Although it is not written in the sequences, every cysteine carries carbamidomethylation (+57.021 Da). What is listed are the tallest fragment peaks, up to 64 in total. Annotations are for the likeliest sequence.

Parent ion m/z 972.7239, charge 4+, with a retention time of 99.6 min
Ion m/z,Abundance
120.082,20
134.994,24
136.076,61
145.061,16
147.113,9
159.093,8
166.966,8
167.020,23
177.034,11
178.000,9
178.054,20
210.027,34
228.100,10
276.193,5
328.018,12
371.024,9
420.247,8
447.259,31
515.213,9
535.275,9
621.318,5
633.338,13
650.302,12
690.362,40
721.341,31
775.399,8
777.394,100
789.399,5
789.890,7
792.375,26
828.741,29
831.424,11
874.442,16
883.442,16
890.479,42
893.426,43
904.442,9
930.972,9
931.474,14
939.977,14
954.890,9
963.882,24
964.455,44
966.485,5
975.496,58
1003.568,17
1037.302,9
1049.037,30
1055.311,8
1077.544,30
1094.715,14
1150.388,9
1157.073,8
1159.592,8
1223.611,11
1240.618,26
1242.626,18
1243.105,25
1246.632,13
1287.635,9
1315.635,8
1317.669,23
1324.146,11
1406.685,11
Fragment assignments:
| m/z | ion |
|---|---|
| 147.113 | y1 +K |
| 420.247 | y4 +SSV |
| 535.275 | y5 +D |
| 650.302 | y6 +D |
| 721.341 | y7 +A |
| 792.375 | y8 +A |
| 893.426 | y9 +T |
| 964.455 | y10 +A |
| 1077.544 | y11 +L |
| 1240.618 | y12 +Y |
| 1223.611 | b11 |
| 789.399 | b15(2+) |
| 883.442 | b17(2+) +TS |
| 939.977 | b18(2+) +I |
| 975.496 | b19(2+) +A |
| 1049.037 | b20(2+) +F |
| 1157.073 | b22(2+) +SE |
| 1243.105 | b24(2+) +N[Deamidated]G |
| 1324.146 | y26-18(2+) |
| 874.442 | b17-18(2+) |
| 930.972 | b18-18(2+) |
| 931.474 | b18-17(2+) |
| 966.485 | b19-18(2+) |
| 1315.635 | b25-18(2+) |
| 145.061 | internal SG |
| 120.082 | Imm-F |
| 136.076 | Imm-Y |
Peptide candidates:
  ERTNVANFPGHSGPITSIAFSEN[Deamidated]GYYLATAADDSSVK (favoured)
  ERTNVANFPGHSGPITSIAFSENGYYLATAADDSSVK via the M+1 peak (outside chance)
Protein's organism: Homo sapiens
Neutral mass: 3886.866 Da

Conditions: Species: Homo sapiens. Sample conditions: strain: HEK293; material: cells; method: affinity purification LC-MS/MS, Q Exactive. Digestion: trypsin. Fragmentation | HCD.